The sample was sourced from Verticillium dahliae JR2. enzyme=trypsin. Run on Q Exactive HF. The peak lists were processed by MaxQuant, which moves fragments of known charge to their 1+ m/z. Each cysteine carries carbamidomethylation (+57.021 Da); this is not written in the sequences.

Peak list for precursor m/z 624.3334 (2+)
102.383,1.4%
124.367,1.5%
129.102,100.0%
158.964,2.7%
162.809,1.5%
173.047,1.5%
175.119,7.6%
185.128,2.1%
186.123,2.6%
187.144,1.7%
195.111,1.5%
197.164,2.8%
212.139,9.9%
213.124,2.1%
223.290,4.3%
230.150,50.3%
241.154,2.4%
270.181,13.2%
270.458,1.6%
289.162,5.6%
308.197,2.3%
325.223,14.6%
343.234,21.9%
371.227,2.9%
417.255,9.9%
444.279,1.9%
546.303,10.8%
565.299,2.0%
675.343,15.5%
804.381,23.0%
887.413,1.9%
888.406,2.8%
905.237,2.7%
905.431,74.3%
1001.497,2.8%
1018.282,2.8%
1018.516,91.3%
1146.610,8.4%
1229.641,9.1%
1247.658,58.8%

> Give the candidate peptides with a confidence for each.
TKLTEEEKNR
Probability: 99%

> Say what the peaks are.
175.119: y1
212.139: b2-H2O
213.124: b2-NH3
230.150: b2
289.162: y2
325.223: b3-H2O
343.234: b3
417.255: y3
444.279: b4
546.303: y4
565.299: y9-NH3++
675.343: y5
804.381: y6
887.413: y7-H2O
888.406: y7-NH3
905.431: y7
1001.497: y8-NH3
1018.516: y8
1146.610: y9
1247.658: parent

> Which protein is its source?
Alpha-S2-casein (CSN1S2, P02663, Bos taurus), residues 166 to 175.

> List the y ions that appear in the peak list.
y1, y2, y3, y4, y5, y6, y7, y8 and y9.

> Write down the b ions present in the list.
b2, b3 and b4.